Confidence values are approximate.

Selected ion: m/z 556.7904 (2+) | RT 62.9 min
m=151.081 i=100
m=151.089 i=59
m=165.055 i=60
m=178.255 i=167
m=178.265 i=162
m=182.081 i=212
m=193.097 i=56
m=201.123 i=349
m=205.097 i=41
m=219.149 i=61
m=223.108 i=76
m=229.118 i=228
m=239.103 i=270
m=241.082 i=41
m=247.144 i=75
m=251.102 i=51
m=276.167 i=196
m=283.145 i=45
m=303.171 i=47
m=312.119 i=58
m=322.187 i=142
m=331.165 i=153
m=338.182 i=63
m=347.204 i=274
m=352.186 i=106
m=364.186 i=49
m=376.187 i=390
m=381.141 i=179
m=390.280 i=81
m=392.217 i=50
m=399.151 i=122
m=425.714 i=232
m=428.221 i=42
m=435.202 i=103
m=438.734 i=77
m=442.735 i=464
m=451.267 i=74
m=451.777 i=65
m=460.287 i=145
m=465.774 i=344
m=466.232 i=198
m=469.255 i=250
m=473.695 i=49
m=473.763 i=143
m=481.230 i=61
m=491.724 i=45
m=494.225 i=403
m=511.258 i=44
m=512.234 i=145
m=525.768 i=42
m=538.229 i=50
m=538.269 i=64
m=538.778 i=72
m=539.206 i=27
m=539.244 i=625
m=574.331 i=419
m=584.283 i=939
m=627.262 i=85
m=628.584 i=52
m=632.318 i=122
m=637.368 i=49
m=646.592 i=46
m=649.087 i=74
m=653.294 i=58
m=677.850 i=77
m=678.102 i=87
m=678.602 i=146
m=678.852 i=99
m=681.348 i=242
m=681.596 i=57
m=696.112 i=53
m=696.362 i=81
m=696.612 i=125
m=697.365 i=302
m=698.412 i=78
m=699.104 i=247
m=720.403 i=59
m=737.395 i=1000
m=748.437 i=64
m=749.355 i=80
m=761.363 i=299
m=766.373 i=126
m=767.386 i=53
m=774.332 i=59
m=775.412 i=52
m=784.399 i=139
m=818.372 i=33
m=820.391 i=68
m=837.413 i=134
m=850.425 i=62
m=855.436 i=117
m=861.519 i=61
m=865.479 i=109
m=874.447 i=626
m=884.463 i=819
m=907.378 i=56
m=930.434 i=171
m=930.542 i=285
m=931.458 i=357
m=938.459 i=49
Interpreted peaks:
m/z 276.17: y2
m/z 347.20: y3
m/z 460.29: y4
m/z 574.33: y5
m/z 737.40: y6
m/z 884.46: y7
m/z 442.74: y7^2
m/z 229.12: b2
m/z 376.19: b3
m/z 539.24: b4
m/z 653.29: b5
m/z 766.37: b6
m/z 837.41: b7
m/z 938.46: b8
m/z 749.36: b6-NH3
m/z 820.39: b7-NH3
m/z 201.12: a2
m/z 511.26: a4
m/z 538.27: internal LFYN
Putative peptide: DLFYNIATR
Conf.: confident, 99%
Elemental formula: C51H77N13O15; Calculated mass: 1111.5662 Da; Precursor mass error: +0.0 ppm; Matched intensity: 34%; From protein: DNA mismatch repair protein Mlh1 (MLH1, P40692); Order not shown by the fragments: D1-L2
Likely co-fragmented peptide: YFHALEIGY/2 at m/z 556.77, with y1 182.08, y2 239.10, y3 352.19, y4 481.23, b5 632.32, b6 761.36, b7 874.45

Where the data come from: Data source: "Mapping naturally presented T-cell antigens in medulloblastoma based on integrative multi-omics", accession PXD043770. The sample under study is from Homo sapiens. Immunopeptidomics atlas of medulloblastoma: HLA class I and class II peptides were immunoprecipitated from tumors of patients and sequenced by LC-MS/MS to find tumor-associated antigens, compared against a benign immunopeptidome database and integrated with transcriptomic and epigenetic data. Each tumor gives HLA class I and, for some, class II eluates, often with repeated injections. Sample conditions: material: brain tumor tissue; clinical group: medulloblastoma; extract: HLA class I immunoprecipitation (W6/32). The peptides were analyzed without enzymatic digestion. Acquired on Orbitrap Fusion Lumos with CID.